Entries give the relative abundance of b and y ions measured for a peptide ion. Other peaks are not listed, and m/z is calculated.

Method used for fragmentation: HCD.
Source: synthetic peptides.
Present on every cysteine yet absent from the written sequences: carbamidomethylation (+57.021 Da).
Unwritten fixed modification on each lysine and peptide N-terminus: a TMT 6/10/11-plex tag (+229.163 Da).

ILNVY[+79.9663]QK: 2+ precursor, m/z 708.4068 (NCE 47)
343.254: 100 "b1"; 376.276: 42 "y1"; 456.338: 44 "b2"; 504.334: 17 "y2"
570.381: 63 "b3"; 669.450: 18 "b4"; 747.364: 9 "y3"; 846.432: 4 "y4"
912.479: 2 "b5"; 1073.559: 2 "y6"

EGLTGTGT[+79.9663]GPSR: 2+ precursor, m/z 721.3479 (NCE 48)
175.119: 63 "y1"; 262.151: 5 "y2"; 359.213: 60 "b1"; 416.225: 100 "y4"
529.318: 47 "b3"; 630.366: 23 "b4"; 687.387: 26 "b5"; 788.435: 10 "b6"
845.457: 5 "b7"

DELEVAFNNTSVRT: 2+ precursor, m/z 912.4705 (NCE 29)
276.167: 12 "y2"; 345.197: 66 "b1"; 375.235: 8 "y3"; 462.267: 11 "y4"
474.240: 84 "b2"; 563.315: 10 "y5"; 587.324: 48 "b3"; 677.358: 11 "y6"
716.366: 100 "b4"; 791.401: 17 "y7"; 815.435: 68 "b5"; 852.941: 79 "b13^2"
886.472: 64 "b6"; 938.469: 32 "y8"; 1009.506: 58 "y9"; 1033.540: 23 "b7"
1108.575: 42 "y10"; 1147.583: 10 "b8"; 1237.617: 28 "y11"; 1261.626: 7 "b9"
1350.701: 26 "y12"; 1362.674: 6 "b10"; 1449.706: 3 "b11"; 1479.744: 21 "y13"
1548.774: 3 "b12"

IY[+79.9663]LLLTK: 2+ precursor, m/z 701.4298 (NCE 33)
343.254: 74 "b1"; 376.276: 79 "y1"; 477.323: 100 "y2"; 586.284: 34 "b2"
590.407: 74 "y3"; 699.368: 47 "b3"; 703.492: 50 "y4"; 812.452: 62 "b4"
816.576: 24 "y5"; 925.536: 50 "b5"; 1026.584: 9 "b6"; 1059.605: 45 "y6"

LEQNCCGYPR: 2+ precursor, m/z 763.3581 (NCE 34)
175.119: 38 "y1"; 272.172: 78 "y2"; 343.254: 100 "b1"; 435.235: 13 "y3"
472.297: 95 "b2"; 492.257: 22 "y4"; 600.355: 43 "b3"; 652.287: 18 "y5"
714.398: 40 "b4"; 812.318: 27 "y6"; 874.429: 30 "b5"; 926.361: 27 "y7"
1034.460: 15 "b6"; 1054.419: 60 "y8"; 1091.481: 72 "b7"; 1183.462: 67 "y9"
1254.544: 55 "b8"

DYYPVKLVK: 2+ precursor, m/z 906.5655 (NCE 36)
345.197: 59 "b1"; 376.276: 54 "y1"; 473.347: 10 "y4^2"; 475.344: 23 "y2"
508.260: 63 "b2"; 571.407: 71 "y6^2"; 588.428: 26 "y3"; 612.855: 20 "b6^2"
652.939: 21 "y7^2"; 669.397: 22 "b7^2"; 671.324: 83 "b3"; 718.931: 21 "b8^2"
734.471: 57 "y8^2"; 768.377: 9 "b4"; 867.445: 18 "b5"; 945.686: 31 "y4"
1044.755: 7 "y5"; 1141.807: 100 "y6"; 1224.703: 27 "b6"; 1304.871: 20 "y7"
1337.787: 18 "b7"; 1436.855: 14 "b8"; 1467.934: 15 "y8"

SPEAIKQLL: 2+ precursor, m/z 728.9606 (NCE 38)
132.102: 2 "y1"; 245.186: 3 "y2"; 317.202: 100 "b1"; 542.842: 36 "b6^2"
543.298: 15 "b3"; 570.863: 6 "y8^2"; 606.871: 75 "b7^2"; 614.335: 26 "b4"
663.413: 45 "b8^2"; 727.419: 20 "b5"; 730.502: 32 "y4"; 843.586: 11 "y5"
914.624: 15 "y6"; 1043.666: 6 "y7"; 1140.719: 59 "y8"

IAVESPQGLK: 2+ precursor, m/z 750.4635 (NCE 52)
343.254: 100 "b1"; 376.276: 30 "y1"; 414.291: 99 "b2"; 489.360: 7 "y2"
513.360: 26 "b3"; 546.381: 11 "y3"; 642.402: 16 "b4"; 674.440: 2 "y4"
729.434: 4 "b5"; 771.493: 4 "y5"

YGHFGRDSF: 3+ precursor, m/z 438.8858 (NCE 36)
166.086: 7 "y1"; 253.118: 2 "y2"; 294.161: 9 "b3^2"; 393.234: 31 "b1"
396.206: 2 "b5^2"; 433.201: 2 "y7^2"; 450.255: 100 "b2"; 524.246: 2 "y4"
531.770: 2 "b7^2"; 581.268: 61 "y5"; 587.314: 20 "b3"; 728.336: 46 "y6"
734.382: 1 "b4"; 865.395: 1 "y7"; 922.417: 3 "y8"